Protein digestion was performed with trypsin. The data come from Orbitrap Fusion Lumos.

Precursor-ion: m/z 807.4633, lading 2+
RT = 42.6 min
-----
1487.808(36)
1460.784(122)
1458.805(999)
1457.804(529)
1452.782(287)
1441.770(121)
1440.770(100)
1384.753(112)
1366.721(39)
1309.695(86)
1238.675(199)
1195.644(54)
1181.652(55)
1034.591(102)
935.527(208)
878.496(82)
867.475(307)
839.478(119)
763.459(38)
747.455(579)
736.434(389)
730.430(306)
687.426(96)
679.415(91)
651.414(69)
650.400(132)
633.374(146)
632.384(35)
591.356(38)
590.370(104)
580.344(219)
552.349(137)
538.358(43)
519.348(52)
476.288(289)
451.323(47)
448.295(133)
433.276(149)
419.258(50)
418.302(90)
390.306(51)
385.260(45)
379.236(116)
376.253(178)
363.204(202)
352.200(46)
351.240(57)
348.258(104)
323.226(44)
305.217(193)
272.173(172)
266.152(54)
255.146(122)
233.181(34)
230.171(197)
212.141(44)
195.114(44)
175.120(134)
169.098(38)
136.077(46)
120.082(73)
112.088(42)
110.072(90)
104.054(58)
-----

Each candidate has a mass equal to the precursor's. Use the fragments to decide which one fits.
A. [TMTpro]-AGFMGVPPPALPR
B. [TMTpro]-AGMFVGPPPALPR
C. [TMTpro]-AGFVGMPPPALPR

[TMTpro]-AGFVGMPPPALPR, labeled C. The number of matched b and y ions is 12 for A, 10 for B and 15 for C.

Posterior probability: 99%
Fragment matches: 747.455 = y7; 736.434 = b5; 867.475 = b6; 730.430 = y7-NH3; 476.288 = int. PPPAL; 580.344 = b3; 363.204 = int. PPPA; 1238.675 = y12; 305.217 = tag ion; 376.253 = b1; 272.173 = y2; 433.276 = b2; 633.374 = y6-NH3; 552.349 = a3; 175.120 = y1; 650.400 = y6; 255.146 = y2-NH3; 839.478 = a6; 379.236 = int. PPAL; 348.258 = a1; 1034.591 = y10; 679.415 = b4; 878.496 = y8; 120.082 = immonium F; 651.414 = a4; 104.054 = immonium M; 1181.652 = y11; 266.152 = int. PPA; 385.260 = y3; 195.114 = int. PP; 112.088 = immonium R-NH3; 169.098 = int. PA